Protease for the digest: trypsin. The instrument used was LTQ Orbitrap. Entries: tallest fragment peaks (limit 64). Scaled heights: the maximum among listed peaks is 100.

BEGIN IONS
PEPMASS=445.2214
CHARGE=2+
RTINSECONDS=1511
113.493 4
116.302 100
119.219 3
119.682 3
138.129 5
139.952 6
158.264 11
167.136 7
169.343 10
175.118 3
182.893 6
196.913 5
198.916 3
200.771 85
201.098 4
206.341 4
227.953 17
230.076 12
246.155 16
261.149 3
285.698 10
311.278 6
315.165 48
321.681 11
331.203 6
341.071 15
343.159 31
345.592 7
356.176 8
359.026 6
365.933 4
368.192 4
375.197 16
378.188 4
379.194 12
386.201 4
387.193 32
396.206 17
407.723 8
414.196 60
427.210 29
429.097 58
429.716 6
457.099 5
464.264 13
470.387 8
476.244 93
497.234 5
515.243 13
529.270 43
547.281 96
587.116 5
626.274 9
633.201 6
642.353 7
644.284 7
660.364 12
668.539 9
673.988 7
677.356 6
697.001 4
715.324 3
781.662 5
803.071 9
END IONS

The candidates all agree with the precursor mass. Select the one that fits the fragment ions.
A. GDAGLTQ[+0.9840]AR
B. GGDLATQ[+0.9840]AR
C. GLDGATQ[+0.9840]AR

Answer: B

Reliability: 99%
Fragment matches:
175.118: y1
230.076: b3
246.155: y2
315.165: a4
321.681: y6-H2O 2+
343.159: b4
375.197: y3
379.194: y7-H2O 2+
386.201: a5
414.196: b5
476.244: y4
497.234: b6-H2O
515.243: b6
529.270: y5-H2O
547.281: y5
626.274: b7-H2O
642.353: y6-H2O
644.284: b7
660.364: y6
715.324: b8